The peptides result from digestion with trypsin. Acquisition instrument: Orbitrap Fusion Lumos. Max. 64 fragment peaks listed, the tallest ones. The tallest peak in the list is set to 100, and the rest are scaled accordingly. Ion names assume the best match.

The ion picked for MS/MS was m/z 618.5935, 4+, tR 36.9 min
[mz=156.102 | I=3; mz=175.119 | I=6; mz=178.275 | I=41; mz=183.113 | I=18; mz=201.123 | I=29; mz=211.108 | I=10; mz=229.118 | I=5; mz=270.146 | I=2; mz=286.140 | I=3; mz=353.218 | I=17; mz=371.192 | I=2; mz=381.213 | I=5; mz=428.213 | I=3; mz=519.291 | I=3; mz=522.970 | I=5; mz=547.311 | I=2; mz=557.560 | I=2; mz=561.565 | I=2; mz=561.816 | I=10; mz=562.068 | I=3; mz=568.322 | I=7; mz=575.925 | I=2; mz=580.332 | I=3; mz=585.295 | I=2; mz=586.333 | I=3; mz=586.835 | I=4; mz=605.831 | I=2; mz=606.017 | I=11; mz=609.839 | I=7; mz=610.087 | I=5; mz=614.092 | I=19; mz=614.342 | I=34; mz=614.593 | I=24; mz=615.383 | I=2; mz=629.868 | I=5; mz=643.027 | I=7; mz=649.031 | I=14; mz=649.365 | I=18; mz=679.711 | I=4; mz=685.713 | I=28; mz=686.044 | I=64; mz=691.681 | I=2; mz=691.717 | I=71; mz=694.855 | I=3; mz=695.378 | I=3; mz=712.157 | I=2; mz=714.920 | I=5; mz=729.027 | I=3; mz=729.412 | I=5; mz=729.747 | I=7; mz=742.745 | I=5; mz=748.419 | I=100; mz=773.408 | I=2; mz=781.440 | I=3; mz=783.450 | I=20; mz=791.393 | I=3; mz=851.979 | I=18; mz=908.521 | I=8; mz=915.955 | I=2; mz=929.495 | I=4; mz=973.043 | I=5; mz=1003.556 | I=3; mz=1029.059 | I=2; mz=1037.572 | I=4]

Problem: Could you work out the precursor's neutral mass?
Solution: (m/z − 1.00728) × 4 = 2470.345 Da.

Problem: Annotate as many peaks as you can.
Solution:
175.119  y1
201.123  a2
211.108  b2-H2O
229.118  b2
286.140  b3
371.192  int IQE
381.213  b4-H2O
428.213  int GIQE
547.311  y17 4+
561.565  y18 4+
568.322  y13 3+
580.332  y9 2+
586.333  y19 4+
606.017  y14 3+
614.092  parent-H2O 4+
614.342  parent-NH3 4+
614.593  parent-NH3 4+ iso1
615.383  y5
629.868  y10 2+
649.031  y15 3+
649.365  y15 3+ iso1
691.717  y16 3+
714.920  y11 2+
729.412  y17 3+
729.747  y17 3+ iso1
748.419  y18 3+
781.440  y19 3+
783.450  y12 2+
851.979  y13 2+
908.521  y14 2+
973.043  y15 2+
1003.556  y8

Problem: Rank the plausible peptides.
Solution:
  EVGIQEIHHK[Acetyl]VRPYQVELVR, 0.90